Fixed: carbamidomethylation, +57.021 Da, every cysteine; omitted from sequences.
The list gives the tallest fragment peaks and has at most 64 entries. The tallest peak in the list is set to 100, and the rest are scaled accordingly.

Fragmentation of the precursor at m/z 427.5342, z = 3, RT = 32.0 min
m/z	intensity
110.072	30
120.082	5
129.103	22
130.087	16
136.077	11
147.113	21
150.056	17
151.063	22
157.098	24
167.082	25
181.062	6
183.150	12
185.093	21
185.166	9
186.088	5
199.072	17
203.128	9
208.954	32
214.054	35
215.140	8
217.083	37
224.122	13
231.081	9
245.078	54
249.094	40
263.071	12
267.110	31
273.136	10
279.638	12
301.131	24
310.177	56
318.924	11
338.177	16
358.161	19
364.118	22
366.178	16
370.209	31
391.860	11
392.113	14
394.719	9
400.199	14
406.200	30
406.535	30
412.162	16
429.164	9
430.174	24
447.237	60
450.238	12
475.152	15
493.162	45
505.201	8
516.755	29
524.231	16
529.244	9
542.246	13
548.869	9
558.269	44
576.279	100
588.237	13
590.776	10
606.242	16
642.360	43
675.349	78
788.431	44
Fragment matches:
| m/z | ion |
|---|---|
| 147.11 | y1 +K |
| 310.18 | y2 +Y |
| 447.24 | y3 +H |
| 224.12 | y3^2 |
| 576.28 | y4 +E |
| 675.35 | y5 +V |
| 338.18 | y5^2 |
| 788.43 | y6 +L |
| 394.72 | y6^2 |
| 516.76 | y8^2 +DE |
| 249.09 | b2 +TM[Oxidation] |
| 364.12 | b3 +D |
| 493.16 | b4 +E |
| 606.24 | b5 +L |
| 129.10 | y1-H2O |
| 130.09 | y1-NH3 |
| 558.27 | y4-H2O |
| 279.64 | y4-H2O^2 |
| 450.24 | y7-H2O^2 |
| 185.09 | b2-CH4SO |
| 231.08 | b2-H2O |
| 429.16 | b4-CH4SO |
| 475.15 | b4-H2O |
| 542.25 | b5-CH4SO |
| 588.24 | b5-H2O |
| 406.20 | prec-CH4SO^3 |
| 217.08 | internal DE-CO |
| 245.08 | internal DE |
| 263.07 | internal M[Oxidation]D |
| 267.11 | internal EH |
| 273.14 | internal HY-CO |
| 301.13 | internal HY |
| 358.16 | internal DEL |
| 366.18 | internal VEH |
| 392.11 | internal M[Oxidation]DE |
| 412.16 | internal EHY-H2O |
| 430.17 | internal EHY |
| 505.20 | internal M[Oxidation]DEL |
| 529.24 | internal VEHY |
| 110.07 | immonium H |
| 136.08 | immonium Y |
| 406.54 | prec-CH4SO^3+i |
What it could be:
* TM[Oxidation]DELVEHYK (very high)
Monoisotopic mass: 1279.5755 Da | Matched intensity: 75% | Bond coverage: 8 of 9 | Protein's organism: Homo sapiens | Residues whose order the peaks leave open: T1-M2

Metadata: Sample species: Homo sapiens. Acquired with HCD fragmentation.